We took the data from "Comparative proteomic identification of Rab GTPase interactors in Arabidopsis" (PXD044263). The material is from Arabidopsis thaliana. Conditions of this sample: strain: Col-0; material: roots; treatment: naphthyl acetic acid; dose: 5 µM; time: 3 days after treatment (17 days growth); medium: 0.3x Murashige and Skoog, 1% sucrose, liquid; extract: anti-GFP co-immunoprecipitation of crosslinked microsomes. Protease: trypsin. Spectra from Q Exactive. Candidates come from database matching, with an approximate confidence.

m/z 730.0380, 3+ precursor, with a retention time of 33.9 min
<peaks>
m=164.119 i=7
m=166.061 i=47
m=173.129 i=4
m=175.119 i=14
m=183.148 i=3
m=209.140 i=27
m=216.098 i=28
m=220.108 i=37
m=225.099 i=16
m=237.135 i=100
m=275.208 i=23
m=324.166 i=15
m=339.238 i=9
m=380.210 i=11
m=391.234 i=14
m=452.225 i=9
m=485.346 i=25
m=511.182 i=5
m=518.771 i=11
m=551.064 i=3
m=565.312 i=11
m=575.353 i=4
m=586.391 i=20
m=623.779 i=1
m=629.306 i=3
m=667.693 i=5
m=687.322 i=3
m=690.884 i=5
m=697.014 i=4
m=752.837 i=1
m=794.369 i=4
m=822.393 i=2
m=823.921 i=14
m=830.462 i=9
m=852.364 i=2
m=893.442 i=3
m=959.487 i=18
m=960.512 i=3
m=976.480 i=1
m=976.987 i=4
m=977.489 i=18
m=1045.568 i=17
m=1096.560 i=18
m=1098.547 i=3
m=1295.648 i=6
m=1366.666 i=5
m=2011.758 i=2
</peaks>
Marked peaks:
* 237.135 = b2
* 216.098 = int SQ
* 209.140 = a2
* 485.346 = y4
* 275.208 = y2
* 586.391 = y5
* 1096.560 = y9
* 225.099 = int HS
* 324.166 = b3
* 565.312 = b5
* 339.238 = int PLK
* 452.225 = b4
* 830.462 = y7
* 1295.648 = y11
* 697.014 = y18^3
* 893.442 = b8
* 976.480 = y17^2
Assignment: VHSQIQEAAQHEEDTPLKK
Confidence: 99%
Next best: none found
Elemental formula: C93H150N28O33 | Precursor mass error: +0.1 ppm | Bonds covered: 11 of 18 | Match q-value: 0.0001 | Neutral mass: 2187.092 Da | Residues the ladder does not order: Q6-A8, A9-Q10, H11-E12, E13-D14, P16-L17